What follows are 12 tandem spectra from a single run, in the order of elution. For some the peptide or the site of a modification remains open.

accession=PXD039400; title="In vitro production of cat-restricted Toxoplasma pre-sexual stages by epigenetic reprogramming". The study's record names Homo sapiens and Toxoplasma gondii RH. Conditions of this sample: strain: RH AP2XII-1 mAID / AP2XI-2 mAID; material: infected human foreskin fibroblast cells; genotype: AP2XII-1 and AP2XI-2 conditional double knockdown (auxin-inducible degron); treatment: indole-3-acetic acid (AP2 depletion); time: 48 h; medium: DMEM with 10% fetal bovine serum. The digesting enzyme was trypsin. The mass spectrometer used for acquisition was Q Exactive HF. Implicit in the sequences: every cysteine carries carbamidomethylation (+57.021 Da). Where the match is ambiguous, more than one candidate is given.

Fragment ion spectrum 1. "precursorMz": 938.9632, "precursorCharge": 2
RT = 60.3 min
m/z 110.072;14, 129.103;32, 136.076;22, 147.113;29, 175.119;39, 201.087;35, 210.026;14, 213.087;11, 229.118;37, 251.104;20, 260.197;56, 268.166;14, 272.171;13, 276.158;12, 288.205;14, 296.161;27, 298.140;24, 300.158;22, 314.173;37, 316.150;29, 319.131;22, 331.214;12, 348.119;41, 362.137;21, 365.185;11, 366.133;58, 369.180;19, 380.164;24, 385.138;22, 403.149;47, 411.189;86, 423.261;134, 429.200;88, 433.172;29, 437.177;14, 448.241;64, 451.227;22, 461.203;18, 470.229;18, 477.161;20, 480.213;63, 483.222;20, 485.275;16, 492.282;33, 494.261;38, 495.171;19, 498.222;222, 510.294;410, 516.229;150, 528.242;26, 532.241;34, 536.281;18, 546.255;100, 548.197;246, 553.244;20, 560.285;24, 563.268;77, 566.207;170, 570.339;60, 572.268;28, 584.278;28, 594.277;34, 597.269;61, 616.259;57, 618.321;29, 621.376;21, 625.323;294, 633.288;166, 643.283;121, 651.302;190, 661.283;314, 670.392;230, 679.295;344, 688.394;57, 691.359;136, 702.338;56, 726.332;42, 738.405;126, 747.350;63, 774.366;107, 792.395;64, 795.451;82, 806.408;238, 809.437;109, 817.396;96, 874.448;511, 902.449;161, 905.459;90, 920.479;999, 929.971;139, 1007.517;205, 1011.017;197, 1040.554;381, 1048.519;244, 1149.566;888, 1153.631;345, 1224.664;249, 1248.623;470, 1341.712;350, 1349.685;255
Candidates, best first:
1) IDANNTVTELDKDTAEK (very high, 99%)
Elemental formula: C77H129N21O33; Intensity explained: 21%
Peak labels: 147.113 (y1), 276.158 (y2), 448.241 (y4), 563.268 (y5), 691.359 (y6), 1048.519 (y9), 1149.566 (y10), 1248.623 (y11), 1349.685 (y12), 229.118 (b2), 300.158 (b3), 528.242 (b5), 129.103 (y1-H2O), 902.449 (y8-NH3)

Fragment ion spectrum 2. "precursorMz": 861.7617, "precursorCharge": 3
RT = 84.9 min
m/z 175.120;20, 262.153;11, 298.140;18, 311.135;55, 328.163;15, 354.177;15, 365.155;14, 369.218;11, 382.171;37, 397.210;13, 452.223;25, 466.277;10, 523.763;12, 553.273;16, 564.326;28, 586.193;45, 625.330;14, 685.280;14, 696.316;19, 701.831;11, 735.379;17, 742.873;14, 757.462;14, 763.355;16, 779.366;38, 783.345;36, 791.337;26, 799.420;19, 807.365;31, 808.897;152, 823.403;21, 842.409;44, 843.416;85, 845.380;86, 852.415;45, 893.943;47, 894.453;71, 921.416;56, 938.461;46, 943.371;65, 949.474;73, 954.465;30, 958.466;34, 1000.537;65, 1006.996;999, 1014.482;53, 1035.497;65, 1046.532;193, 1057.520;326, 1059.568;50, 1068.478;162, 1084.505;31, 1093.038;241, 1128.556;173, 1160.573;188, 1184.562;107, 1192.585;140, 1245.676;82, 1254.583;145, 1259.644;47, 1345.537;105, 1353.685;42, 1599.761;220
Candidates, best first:
1) QAQAATPEAVPLQSMAEAGGTENRR (high, 90%)
Elemental formula: C105H175N35O39S; Intensity explained: 61%
Peak labels: 175.120 (y1), 808.897 (y15(2+)), 893.943 (y17(2+)), 958.466 (y18(2+)), 1006.996 (y19(2+)), 1057.520 (y20(2+)), 1093.038 (y21(2+)), 1128.556 (y22(2+)), 1192.585 (y23(2+)), 328.163 (b3), 843.416 (y8-NH3), 1599.761 (y15-NH3), 311.135 (b3-NH3), 382.171 (b4-NH3), 452.223 (b5-H2O), 553.273 (b6-H2O), 779.366 (b8-H2O), 949.474 (b10-H2O), 1046.532 (b11-H2O), 298.140 (PEA internal), 397.210 (PEAV internal), 894.453 (y17(2+) iso1)

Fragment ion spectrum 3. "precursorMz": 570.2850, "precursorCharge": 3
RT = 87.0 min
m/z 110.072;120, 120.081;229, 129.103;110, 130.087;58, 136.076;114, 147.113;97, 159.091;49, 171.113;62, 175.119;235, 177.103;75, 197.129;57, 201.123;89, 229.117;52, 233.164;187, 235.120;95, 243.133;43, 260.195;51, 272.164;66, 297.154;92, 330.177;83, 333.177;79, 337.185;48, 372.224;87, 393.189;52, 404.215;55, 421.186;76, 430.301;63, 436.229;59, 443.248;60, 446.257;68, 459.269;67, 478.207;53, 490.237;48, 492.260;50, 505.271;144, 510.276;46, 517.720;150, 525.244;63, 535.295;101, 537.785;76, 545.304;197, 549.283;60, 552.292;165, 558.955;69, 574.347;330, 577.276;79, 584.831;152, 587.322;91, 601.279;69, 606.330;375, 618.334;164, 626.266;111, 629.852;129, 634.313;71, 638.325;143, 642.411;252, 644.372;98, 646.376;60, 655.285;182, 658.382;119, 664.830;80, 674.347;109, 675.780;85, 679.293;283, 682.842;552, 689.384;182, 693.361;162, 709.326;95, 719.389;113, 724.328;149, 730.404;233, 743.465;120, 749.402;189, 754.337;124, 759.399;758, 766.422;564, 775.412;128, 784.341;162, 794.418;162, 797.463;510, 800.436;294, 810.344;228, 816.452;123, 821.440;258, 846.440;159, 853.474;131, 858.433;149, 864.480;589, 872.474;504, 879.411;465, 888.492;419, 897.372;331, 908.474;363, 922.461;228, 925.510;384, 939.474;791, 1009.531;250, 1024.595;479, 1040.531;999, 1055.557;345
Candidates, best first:
1) IACPEEHIDEVLQR (very high, 98%)
Elemental formula: C72H117N21O25S; Intensity explained: 15%
Peak labels: 175.119 (y1), 644.372 (y5), 759.399 (y6), 872.474 (y7), 1009.531 (y8), 505.271 (y8(2+)), 634.313 (y10(2+)), 682.842 (y11(2+)), 754.337 (y12-NH3(2+)), 110.072 (imm. H)

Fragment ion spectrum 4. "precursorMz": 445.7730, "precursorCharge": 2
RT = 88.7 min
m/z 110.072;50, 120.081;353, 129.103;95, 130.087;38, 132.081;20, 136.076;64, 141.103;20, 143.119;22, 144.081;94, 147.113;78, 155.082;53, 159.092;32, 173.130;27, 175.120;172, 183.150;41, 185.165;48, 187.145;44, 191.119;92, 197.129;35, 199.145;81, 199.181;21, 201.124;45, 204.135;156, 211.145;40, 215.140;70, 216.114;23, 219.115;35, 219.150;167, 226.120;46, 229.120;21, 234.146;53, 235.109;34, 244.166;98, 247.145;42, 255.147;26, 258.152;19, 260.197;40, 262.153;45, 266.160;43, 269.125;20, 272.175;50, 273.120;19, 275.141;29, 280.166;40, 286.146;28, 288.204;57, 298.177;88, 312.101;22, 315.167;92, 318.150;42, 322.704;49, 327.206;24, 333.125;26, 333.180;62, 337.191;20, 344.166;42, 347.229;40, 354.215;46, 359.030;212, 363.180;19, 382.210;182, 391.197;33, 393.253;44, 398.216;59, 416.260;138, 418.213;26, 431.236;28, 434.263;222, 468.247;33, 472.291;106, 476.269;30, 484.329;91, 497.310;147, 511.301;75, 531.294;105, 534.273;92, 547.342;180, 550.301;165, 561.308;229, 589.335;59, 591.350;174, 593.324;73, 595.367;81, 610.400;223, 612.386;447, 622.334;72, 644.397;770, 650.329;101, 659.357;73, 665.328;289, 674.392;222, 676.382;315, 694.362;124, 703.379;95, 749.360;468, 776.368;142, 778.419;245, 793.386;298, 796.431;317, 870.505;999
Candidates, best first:
1) FVPLSLSK (very high, 99%)
Elemental formula: C43H71N9O11; Intensity explained: 19%
Peak labels: 147.113 (y1), 234.146 (y2), 347.229 (y3), 434.263 (y4), 547.342 (y5), 644.397 (y6), 322.704 (y6(2+)), 247.145 (b2), 129.103 (y1-H2O), 130.087 (y1-NH3), 219.150 (a2), 120.081 (imm. F)

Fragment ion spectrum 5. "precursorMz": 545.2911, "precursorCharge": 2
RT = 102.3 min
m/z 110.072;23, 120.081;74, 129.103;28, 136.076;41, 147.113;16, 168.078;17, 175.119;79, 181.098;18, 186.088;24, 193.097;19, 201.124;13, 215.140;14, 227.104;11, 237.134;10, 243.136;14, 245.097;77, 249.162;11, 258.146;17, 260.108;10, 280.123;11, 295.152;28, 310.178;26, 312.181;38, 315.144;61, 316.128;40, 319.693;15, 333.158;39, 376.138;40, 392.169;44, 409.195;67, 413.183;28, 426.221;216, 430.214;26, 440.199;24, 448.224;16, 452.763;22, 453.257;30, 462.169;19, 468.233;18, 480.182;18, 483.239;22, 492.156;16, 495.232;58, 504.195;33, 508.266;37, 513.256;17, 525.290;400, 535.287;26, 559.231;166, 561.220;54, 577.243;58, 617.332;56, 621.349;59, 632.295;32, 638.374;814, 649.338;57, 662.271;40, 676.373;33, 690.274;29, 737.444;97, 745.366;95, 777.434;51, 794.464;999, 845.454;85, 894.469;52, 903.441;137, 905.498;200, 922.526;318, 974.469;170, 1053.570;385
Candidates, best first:
1) KYCHRGLR (moderate, 70%)
Peak labels: 175.119 (y1), 638.374 (y5), 319.693 (y5(2+)), 745.366 (b5), 621.349 (y5-NH3), 110.072 (imm. H), 136.076 (imm. Y)

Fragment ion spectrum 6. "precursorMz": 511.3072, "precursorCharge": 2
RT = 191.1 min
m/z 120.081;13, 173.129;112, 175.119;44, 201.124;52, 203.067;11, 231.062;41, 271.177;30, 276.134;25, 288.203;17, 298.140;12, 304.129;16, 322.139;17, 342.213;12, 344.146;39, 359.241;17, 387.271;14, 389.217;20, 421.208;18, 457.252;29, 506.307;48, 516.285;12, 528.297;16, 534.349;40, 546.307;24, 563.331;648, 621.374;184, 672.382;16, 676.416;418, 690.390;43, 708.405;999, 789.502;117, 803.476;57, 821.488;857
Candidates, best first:
1) SLISSFVLR (very high, 99%)
Elemental formula: C47H80N12O13; Intensity explained: 62%
Peak labels: 175.119 (y1), 288.203 (y2), 387.271 (y3), 621.374 (y5), 708.405 (y6), 821.488 (y7), 201.124 (b2), 271.177 (y2-NH3), 690.390 (y6-H2O), 803.476 (y7-H2O), 173.129 (a2), 304.129 (SSF-H2O internal), 322.139 (SSF internal), 421.208 (SSFV internal), 120.081 (imm. F)
Likely also present: DDLLGFALR (2+), giving 231.062 (b2), 344.146 (b3), 359.241 (y3), 506.307 (y4), 563.331 (y5), 676.416 (y6), 789.502 (y7)

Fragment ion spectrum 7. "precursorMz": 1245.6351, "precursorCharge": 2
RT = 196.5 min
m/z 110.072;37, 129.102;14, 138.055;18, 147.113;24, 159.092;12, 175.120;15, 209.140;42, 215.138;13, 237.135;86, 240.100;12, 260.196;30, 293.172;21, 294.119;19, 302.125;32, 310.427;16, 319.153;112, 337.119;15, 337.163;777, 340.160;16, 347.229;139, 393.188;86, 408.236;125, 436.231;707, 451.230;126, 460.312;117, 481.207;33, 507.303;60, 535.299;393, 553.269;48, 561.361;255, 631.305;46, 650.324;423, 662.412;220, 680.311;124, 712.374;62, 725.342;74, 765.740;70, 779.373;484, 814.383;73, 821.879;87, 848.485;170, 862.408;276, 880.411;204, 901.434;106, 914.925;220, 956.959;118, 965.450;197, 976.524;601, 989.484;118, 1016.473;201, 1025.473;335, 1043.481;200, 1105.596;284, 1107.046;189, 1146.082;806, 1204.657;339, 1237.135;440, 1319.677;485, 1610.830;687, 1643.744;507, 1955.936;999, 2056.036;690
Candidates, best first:
1) AQHVVDETYKDVEQWTTLSIK (very high, 99%)
Elemental formula: C111H172N28O37; Intensity explained: 72%
Peak labels: 147.113 (y1), 260.196 (y2), 347.229 (y3), 460.312 (y4), 561.361 (y5), 662.412 (y6), 848.485 (y7), 1105.596 (y9), 1204.657 (y10), 1319.677 (y11), 1610.830 (y13), 1955.936 (y16), 1146.082 (y19(2+)), 337.163 (b3), 436.231 (b4), 535.299 (b5), 650.324 (b6), 779.373 (b7), 880.411 (b8), 1043.481 (b9), 821.879 (b14(2+)), 914.925 (b15(2+)), 965.450 (b16(2+)), 129.102 (y1-H2O), 319.153 (b3-H2O), 862.408 (b8-H2O), 1025.473 (b9-H2O), 408.236 (a4), 507.303 (a5), 209.140 (HV-CO internal), 215.138 (TL internal), 237.135 (HV internal), 451.230 (HVVD internal), 110.072 (imm. H), 159.092 (imm. W)

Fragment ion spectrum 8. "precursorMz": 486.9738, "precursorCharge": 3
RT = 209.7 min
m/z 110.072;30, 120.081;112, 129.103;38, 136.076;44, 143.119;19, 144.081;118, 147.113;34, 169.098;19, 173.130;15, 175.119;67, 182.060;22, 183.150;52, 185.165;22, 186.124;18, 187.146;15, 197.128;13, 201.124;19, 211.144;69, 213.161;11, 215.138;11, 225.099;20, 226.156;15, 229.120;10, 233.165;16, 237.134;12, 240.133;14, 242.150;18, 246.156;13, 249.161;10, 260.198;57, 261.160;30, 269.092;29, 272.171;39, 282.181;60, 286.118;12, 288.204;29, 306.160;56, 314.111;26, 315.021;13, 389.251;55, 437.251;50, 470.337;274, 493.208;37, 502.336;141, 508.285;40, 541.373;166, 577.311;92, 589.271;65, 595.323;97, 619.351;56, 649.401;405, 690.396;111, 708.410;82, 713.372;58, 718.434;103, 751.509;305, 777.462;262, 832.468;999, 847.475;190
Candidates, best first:
1) ASLVHSLPLAPLLK (very high, 99%)
Elemental formula: C69H119N17O17; Intensity explained: 30%
Peak labels: 147.113 (y1), 260.198 (y2), 187.146 (y3(2+)), 470.337 (y4), 541.373 (y5), 751.509 (y7), 508.285 (b5), 595.323 (b6), 708.410 (b7), 129.103 (y1-H2O), 577.311 (b6-H2O), 690.396 (b7-H2O), 282.181 (PLA internal), 437.251 (SLVH internal), 110.072 (imm. H)

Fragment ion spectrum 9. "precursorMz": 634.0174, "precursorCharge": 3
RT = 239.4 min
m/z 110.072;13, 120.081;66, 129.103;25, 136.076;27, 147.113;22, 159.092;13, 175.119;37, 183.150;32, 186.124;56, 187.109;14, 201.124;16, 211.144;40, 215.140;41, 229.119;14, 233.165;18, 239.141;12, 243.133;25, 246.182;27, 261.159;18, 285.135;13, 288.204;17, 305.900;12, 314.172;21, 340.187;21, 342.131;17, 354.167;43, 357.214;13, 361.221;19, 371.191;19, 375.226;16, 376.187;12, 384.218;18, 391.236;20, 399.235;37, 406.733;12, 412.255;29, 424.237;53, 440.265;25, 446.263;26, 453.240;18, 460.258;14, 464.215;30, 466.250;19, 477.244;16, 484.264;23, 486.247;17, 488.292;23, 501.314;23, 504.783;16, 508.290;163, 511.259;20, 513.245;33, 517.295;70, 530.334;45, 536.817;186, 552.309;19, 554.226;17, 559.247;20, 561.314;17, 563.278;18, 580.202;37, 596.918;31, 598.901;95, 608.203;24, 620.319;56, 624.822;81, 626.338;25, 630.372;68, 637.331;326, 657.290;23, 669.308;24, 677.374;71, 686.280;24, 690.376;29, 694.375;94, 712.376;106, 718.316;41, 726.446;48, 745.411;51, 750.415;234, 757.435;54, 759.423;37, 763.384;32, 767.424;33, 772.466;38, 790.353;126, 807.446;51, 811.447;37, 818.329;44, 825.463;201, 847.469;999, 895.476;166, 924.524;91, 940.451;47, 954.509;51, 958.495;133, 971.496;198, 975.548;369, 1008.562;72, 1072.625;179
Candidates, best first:
1) AKHFLDLVEPLEFVSR (very high, 99%)
Elemental formula: C89H138N22O24; Intensity explained: 47%
Peak labels: 175.119 (y1), 361.221 (y3), 508.290 (y4), 637.331 (y5), 750.415 (y6), 847.469 (y7), 424.237 (y7(2+)), 484.264 (b4), 712.376 (b6), 825.463 (b7), 924.524 (b8), 958.495 (y8-H2O), 466.250 (b4-H2O), 694.375 (b6-H2O), 807.446 (b7-H2O), 183.150 (PL-CO internal), 187.109 (VS internal), 201.124 (LD-CO internal), 211.144 (PL internal), 215.140 (LE-CO internal), 229.119 (LD internal), 233.165 (FL-CO internal), 243.133 (LE internal), 261.159 (FL internal), 285.135 (HF internal), 340.187 (EPL internal), 376.187 (FLD internal), 513.245 (HFLD internal), 110.072 (imm. H), 120.081 (imm. F)

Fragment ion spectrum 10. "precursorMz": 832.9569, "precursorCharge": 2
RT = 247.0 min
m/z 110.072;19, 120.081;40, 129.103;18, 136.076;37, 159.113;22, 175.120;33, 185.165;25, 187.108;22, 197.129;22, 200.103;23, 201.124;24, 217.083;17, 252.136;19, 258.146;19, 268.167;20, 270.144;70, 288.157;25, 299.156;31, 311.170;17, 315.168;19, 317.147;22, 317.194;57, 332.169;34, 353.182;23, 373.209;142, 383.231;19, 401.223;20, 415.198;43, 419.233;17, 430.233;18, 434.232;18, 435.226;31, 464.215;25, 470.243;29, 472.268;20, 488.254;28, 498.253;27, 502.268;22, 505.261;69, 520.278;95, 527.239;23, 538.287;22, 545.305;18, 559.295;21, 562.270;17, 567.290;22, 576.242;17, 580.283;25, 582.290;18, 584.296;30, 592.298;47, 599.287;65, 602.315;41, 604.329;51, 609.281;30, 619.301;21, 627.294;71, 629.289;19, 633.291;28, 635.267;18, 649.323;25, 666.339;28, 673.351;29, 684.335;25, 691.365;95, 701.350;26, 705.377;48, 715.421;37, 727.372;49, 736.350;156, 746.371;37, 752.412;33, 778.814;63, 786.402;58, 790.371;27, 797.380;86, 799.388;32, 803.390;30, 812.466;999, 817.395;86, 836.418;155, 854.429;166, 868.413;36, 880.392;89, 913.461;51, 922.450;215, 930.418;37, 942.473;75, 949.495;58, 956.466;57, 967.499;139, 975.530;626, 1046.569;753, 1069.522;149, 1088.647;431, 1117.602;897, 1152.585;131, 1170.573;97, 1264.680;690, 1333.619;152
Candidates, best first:
1) LSSLFAAYPGILDAAR (very high, 99%)
Elemental formula: C77H121N19O22; Intensity explained: 50%
Peak labels: 175.120 (y1), 317.194 (y3), 545.305 (y5), 812.466 (y8), 975.530 (y9), 1046.569 (y10), 1117.602 (y11), 1264.680 (y12), 201.124 (b2), 288.157 (b3), 415.198 (y4-NH3), 270.144 (b3-H2O), 383.231 (b4-H2O), 268.167 (PGI internal), 419.233 (SLFA internal), 435.226 (SSLF internal), 120.081 (imm. F), 136.076 (imm. Y)
Likely also present: SVTSQVETVAAQVSEEPSPAYTFSVSEFPEK (4+), giving 187.108 (b2), 373.209 (y3), 520.278 (y4), 602.315 (b6), 649.323 (y5), 736.350 (y6), 922.450 (y8), 1069.522 (y9), 1170.573 (y10)

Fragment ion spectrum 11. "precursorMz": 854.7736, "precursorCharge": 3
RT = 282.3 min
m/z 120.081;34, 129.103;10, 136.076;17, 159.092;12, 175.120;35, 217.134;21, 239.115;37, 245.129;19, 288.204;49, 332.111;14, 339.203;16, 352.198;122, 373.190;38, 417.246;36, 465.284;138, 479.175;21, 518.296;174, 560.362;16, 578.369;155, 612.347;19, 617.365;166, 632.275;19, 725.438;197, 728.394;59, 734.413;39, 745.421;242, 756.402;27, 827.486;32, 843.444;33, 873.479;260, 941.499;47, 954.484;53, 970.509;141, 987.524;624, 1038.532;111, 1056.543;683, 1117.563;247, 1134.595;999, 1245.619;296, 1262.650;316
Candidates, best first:
1) THLLLFTDDPFQFNQQVTELR (very high, 99%)
Elemental formula: C117H176N30O35; Intensity explained: 94%
Peak labels: 175.120 (y1), 288.204 (y2), 417.246 (y3), 518.296 (y4), 617.365 (y5), 745.421 (y6), 873.479 (y7), 987.524 (y8), 1134.595 (y9), 1262.650 (y10), 239.115 (b2), 352.198 (b3), 465.284 (b4), 578.369 (b5), 725.438 (b6), 1056.543 (b9), 728.394 (y6-NH3), 970.509 (y8-NH3), 1117.563 (y9-NH3), 1245.619 (y10-NH3), 560.362 (b5-H2O), 1038.532 (b9-H2O), 217.134 (PF-CO internal), 245.129 (PF internal), 332.111 (TDD internal), 373.190 (PFQ internal), 479.175 (FTDD internal), 120.081 (imm. F)

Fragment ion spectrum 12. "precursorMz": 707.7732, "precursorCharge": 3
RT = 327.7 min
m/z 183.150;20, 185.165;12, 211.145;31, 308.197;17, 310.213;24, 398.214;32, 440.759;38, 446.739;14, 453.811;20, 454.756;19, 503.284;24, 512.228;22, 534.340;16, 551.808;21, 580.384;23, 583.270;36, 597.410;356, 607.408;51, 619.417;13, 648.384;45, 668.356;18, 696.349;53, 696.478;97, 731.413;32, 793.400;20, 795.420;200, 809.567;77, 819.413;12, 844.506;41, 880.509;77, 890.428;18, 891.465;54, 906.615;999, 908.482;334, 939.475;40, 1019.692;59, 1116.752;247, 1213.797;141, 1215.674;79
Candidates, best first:
1) VIAIHNM[+15.9949]LPPLPLVPVLLR (very high, 99%)
Elemental formula: C101H173N25O22S; Intensity explained: 76%
Peak labels: 597.410 (y5), 696.478 (y6), 809.567 (y7), 906.615 (y8), 453.811 (y8(2+)), 1019.692 (y9), 1116.752 (y10), 1213.797 (y11), 607.408 (y11(2+)), 534.340 (b5), 648.384 (b6), 795.420 (b7), 398.214 (b7(2+)), 454.756 (b8(2+)), 503.284 (b9(2+)), 551.808 (b10(2+)), 580.384 (y5-NH3), 844.506 (b8-CH4SO), 185.165 (a2), 183.150 (LP-CO internal), 211.145 (LP internal), 308.197 (LPP internal), 310.213 (PLV internal), 512.228 (IHNM[+15.9949] internal), 619.417 (PLVPVL internal)